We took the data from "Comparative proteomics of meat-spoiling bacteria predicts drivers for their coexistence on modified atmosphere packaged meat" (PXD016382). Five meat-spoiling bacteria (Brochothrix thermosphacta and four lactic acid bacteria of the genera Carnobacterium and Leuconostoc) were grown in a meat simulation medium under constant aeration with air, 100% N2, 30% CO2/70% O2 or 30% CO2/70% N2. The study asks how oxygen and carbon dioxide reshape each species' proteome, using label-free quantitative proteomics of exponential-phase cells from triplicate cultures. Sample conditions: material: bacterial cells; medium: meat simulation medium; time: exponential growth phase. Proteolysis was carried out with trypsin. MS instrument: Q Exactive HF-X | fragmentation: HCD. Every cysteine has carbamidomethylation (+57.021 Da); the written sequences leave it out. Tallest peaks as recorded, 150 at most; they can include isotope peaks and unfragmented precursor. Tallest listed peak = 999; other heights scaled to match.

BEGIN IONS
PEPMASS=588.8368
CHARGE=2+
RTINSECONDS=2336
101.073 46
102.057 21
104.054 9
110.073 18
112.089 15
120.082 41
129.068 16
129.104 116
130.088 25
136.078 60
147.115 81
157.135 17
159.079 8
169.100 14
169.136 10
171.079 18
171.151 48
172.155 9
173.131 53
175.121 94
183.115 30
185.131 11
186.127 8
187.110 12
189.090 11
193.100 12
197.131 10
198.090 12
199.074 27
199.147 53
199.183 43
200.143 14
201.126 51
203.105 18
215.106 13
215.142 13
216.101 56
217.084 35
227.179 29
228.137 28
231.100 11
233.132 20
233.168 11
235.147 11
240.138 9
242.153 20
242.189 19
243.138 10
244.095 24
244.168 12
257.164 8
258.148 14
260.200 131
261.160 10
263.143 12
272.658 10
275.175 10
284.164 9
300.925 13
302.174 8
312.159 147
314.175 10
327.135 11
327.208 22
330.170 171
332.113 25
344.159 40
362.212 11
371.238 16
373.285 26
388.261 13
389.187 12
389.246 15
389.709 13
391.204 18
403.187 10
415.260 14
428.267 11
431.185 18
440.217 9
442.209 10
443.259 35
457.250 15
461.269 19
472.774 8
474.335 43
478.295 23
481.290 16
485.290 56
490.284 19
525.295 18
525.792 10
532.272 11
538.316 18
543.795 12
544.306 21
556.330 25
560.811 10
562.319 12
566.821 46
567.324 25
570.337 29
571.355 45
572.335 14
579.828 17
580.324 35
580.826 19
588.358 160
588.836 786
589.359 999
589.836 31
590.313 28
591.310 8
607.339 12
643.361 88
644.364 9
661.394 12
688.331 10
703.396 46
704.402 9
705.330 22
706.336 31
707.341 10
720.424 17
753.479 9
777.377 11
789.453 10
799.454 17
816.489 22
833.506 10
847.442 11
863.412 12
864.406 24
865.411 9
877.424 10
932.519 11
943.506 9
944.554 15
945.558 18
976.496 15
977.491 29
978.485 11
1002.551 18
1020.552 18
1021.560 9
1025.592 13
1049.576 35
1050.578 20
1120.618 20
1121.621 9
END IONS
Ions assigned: 175.121 is y1 +R, 478.295 is y3 +FR, 607.339 is y4 +E, 720.424 is y5 +L, 833.506 is y6 +L, 481.290 is y7²⁺ +Q, 538.316 is y8²⁺ +N, 216.101 is b2 +TN, 344.159 is b3 +Q, 457.250 is b4 +L, 570.337 is b5 +L, 1002.551 is b8 +EFR, 461.269 is y3-NH3, 703.396 is y5-NH3, 816.489 is y6-NH3, 472.774 is y7-NH3²⁺, 198.090 is b2-H2O, 199.074 is b2-NH3, 327.135 is b3-NH3, 440.217 is b4-NH3, 579.828 is prec-H2O²⁺, 580.324 is prec-NH3²⁺, 588.836 is prec²⁺, 101.073 is immonium Q, 102.057 is immonium E, 112.089 is immonium R-NH3, 120.082 is immonium F, 580.826 is prec-NH3²⁺ 13C, 704.402 is y5-NH3 13C
Top candidate: TNQLLEFRR, 99%
Mods: none; Elemental formula: C51H85N17O15; Calculated mass: 1175.6411 Da; Precursor mass error: +15.2 ppm; Backbone bonds with an ion: 7 of 8; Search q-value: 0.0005; Precursor neutral mass: 1175.659 Da; Order not fixed by the main ion series: F7-R8
Probable co-eluting peptide: ISEDVVAPYQVEASKK/3 at m/z 588.32, with 147.115 is y1, 201.126 is b2, 330.170 is b3, 661.394 is y6, 789.453 is y7, 1049.576 is y9, 1120.618 is y10